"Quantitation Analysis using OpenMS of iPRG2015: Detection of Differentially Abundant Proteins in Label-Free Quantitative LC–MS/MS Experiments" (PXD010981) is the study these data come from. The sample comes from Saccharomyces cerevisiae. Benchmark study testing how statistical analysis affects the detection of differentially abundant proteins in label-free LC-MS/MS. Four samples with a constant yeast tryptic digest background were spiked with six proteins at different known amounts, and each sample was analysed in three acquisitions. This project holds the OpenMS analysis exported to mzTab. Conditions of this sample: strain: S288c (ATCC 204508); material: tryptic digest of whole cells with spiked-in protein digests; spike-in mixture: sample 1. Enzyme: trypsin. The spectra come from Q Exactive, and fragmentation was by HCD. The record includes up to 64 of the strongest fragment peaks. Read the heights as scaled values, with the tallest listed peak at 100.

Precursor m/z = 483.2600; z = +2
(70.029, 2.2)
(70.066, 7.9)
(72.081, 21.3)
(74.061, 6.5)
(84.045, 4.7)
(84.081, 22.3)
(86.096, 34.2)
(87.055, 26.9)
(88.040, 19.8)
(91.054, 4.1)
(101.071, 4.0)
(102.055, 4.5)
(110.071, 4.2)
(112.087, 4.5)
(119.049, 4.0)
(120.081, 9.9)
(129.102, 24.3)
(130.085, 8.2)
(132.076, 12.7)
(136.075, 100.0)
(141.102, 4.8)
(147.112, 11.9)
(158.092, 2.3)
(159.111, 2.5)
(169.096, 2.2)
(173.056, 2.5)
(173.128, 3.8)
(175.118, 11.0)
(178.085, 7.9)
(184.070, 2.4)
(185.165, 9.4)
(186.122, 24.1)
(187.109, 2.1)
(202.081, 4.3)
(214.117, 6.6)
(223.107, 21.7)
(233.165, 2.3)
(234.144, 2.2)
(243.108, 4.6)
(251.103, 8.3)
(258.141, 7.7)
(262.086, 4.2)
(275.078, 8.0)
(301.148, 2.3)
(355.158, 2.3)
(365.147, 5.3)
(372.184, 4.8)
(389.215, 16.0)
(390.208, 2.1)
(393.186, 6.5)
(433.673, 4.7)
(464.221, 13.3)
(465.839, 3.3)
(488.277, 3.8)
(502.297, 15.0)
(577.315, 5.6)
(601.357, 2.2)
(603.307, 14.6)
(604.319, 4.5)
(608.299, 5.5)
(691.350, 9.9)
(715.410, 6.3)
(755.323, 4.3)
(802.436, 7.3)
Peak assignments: y1 at 147.112, y3 at 389.215, y4 at 502.297, y5 at 601.357, y6 at 715.410, y7 at 802.436, b2 at 251.103, b3 at 365.147, b4 at 464.221, b6 at 691.350, y1-H2O at 129.102, y1-NH3 at 130.085, y2-NH3 at 258.141, y3-NH3 at 372.184, a2 at 223.107, internal SN-H2O at 184.070, internal NV-CO at 186.122, internal SN at 202.081, internal NV at 214.117, internal NQ at 243.108, internal SNV at 301.148, imm V at 72.081, imm Q-NH3 at 84.045, imm K-NH3 at 84.081, imm L/I at 86.096, imm N at 87.055, imm Q at 101.071, imm Y at 136.075
Candidates:
1. YSNVINQK (probable)
PTMs: none
Chemical formula: C42H68N12O14
Monoisotopic mass: 964.4978 Da
Mass error: +7.9 ppm
Intensity explained: 67%
Bond coverage: 7 of 7
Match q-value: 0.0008
Source protein: ATP-dependent helicase FUN30 (FUN30, P31380)
Protein positions: 174-181
Observed mass: 964.505 Da